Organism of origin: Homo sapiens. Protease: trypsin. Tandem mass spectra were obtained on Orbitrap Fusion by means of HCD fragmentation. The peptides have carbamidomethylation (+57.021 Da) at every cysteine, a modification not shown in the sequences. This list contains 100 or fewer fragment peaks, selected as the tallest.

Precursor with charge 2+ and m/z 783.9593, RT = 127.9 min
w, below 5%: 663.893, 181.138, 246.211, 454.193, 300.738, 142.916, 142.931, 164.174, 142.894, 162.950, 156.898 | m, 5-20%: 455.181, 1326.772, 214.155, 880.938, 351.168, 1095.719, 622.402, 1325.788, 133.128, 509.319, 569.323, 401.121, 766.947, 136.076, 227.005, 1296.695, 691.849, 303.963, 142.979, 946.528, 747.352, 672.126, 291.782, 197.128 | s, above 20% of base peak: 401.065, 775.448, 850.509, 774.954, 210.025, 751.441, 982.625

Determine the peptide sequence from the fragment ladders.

From precursor m/z 783.9593 and charge 2+, the neutral mass comes to 1565.904 Da.

y series, read from the C-terminus, starting from water plus a proton (19.018):
y1 181.138: +162.120 = R(+6.02)
y? 509.319: +328.181 = a stretch of undetermined residues
y? 622.402: +113.083 = L/I
y? 751.441: +129.039 = E
y? 850.509: +99.068 = V
y? 982.625: +132.116 = K(+4.03)
y? 1095.719: +113.094 = L/I
y? 1325.788: +230.069 = maybe D + D
From: last y ion; to: whole peptide (MH+); difference: 241.12 = a gap (could be L/I + Q, in either order)

Sequence with mass gaps: <gap 241.12><gap 230.069>LK(+4)VEL<gap 328.181>R(+6). L = Leu or Ile.

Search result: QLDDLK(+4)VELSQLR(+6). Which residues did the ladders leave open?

QL weighs 241.143, for the gap of 241.12.
DD weighs 230.054, for the gap of 230.069.
SQL weighs 328.175, for the gap of 328.181.
Whole peptide: calculated 1565.902 Da, measured 1565.904.

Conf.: almost certain, 99%
Peak annotations:
ion	m/z
y1	181.138
a2	214.155
LK(+4) internal	246.211
b4-H2O	454.193
b4-NH3	455.181
y4	509.319
y5	622.402
y6	751.441
p-H2O++	774.954
p-NH3++	775.448
y7	850.509
y8	982.625
y9	1095.719
y11	1325.788